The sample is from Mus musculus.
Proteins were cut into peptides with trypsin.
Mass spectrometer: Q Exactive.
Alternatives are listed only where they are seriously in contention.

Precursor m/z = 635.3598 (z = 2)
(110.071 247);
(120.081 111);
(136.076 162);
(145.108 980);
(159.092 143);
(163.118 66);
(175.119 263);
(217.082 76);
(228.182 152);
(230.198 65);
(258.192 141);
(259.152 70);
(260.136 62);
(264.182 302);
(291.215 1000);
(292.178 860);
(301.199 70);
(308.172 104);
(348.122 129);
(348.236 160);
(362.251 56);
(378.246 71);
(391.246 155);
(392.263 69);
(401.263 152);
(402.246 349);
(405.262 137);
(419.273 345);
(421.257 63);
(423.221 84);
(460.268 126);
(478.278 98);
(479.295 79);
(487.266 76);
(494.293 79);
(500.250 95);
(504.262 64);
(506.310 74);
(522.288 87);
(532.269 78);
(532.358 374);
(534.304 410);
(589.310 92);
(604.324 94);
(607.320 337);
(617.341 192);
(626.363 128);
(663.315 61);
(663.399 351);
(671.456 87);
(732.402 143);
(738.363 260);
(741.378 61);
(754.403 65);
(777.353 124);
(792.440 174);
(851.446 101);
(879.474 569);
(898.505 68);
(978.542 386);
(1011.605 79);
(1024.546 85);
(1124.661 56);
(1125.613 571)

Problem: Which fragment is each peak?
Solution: 120.081 = immonium F, 145.108 = tag ion, 217.082 = internal SE, 264.182 = a1, 291.215 = y1, 292.178 = b1, 348.122 = internal SEM, 391.246 = b2, 401.263 = y2-H2O, 402.246 = y2-NH3, 419.273 = y2, 460.268 = b3-H2O, 478.278 = b3, 532.358 = y3, 589.310 = b4-H2O, 607.320 = b4, 663.399 = y4, 738.363 = b5, 792.440 = y5, 851.446 = b6, 879.474 = y6, 978.542 = y7

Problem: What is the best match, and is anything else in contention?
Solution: [+144.1021]-FVSEMLQK[+144.1021]
ID confidence: 99%
Next best: nothing close

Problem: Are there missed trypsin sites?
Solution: No.

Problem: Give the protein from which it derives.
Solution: Guanine deaminase (Gda, Q9R111), residues 194 to 201; the same sequence is also encoded elsewhere (other genes: 1).

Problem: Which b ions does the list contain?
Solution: b1, b2, b3, b4, b5 and b6.